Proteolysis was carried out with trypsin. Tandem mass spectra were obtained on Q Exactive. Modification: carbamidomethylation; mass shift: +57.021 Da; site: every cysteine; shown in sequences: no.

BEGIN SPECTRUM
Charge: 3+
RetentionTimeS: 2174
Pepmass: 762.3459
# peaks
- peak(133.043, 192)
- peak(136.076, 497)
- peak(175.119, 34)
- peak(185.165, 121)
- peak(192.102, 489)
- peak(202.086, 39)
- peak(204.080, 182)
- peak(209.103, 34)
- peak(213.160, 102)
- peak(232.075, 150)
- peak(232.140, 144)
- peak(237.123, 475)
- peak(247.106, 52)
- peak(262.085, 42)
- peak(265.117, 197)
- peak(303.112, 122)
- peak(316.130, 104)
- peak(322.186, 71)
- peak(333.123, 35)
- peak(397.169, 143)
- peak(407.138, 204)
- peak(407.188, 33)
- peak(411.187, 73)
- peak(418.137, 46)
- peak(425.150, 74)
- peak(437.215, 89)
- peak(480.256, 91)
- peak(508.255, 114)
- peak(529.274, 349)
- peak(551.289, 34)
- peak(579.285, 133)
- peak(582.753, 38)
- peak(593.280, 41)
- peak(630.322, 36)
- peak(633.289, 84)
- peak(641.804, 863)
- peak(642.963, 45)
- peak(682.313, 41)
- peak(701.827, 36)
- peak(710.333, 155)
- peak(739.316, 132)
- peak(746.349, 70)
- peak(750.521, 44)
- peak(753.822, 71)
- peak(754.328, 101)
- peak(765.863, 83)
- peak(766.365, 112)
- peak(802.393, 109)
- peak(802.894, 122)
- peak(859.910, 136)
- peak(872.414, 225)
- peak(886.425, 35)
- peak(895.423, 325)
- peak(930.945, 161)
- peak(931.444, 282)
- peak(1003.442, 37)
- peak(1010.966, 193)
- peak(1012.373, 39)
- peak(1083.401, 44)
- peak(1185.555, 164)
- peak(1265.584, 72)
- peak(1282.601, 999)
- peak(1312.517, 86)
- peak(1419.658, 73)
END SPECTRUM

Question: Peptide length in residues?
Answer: 21 residues long.

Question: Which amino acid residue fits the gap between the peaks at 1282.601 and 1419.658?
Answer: Here the gap is 137.057, a match for histidine (H) with its residue mass of 137.059.

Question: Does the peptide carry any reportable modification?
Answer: No, none.

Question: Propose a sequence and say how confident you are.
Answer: {"YTCAADLAHPPTDQNTPAEGR": 0.99}

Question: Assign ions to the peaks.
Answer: immonium C(cam) 133.043, immonium Y 136.076, y1 175.119, int CA-CO 204.080, int AH 209.103, int CA 232.075, y2 232.140, a2 237.123, b2-H2O 247.106, int TC 262.085, b2 265.117, int CAA 303.112, int LAH 322.186, int TCA 333.123, b3-H2O 407.138, int PPTD 411.187, int CAAD 418.137, b3 425.150, int DLAH 437.215, y5 529.274, y11++ 593.280, y6 630.322, y12-NH3++ 633.289, y12++ 641.804, y13-NH3++ 701.827, y13++ 710.333, y15++ 802.393, y15++ M+1 802.894, y16++ 859.910, y8 872.414, y17-H2O++ 886.425, y17++ 895.423, y18++ 930.945, y18++ M+1 931.444, b9 1003.442, y19++ 1010.966, y11 1185.555, y12-NH3 1265.584, y12 1282.601, y13 1419.658

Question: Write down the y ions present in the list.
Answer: y1, y2, y5, y6, y8, y11, y12, y13, y15, y16, y17, y18 and y19.